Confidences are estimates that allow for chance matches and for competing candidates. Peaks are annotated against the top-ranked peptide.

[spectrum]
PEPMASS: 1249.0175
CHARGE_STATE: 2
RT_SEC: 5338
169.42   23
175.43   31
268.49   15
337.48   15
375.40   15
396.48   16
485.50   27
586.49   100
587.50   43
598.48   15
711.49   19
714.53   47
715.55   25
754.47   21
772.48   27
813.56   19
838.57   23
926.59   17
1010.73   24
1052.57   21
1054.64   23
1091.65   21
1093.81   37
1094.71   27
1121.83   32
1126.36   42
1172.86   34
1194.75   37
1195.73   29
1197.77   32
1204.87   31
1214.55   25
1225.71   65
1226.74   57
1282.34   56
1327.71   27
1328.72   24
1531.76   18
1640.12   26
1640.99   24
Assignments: no assignments
Sequence: unassigned
Neutral mass: 2496.020 Da

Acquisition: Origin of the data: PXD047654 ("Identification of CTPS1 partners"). Derived from Homo sapiens. Sample conditions: strain: HEK293T; material: cells; extract: GFP-Trap immunoprecipitate, on-bead tryptic digest. The proteins underwent trypsin digestion. The instrument in this experiment was Orbitrap Fusion; ions were fragmented by HCD. MS2 resolution: low (0.5 m/z tolerance).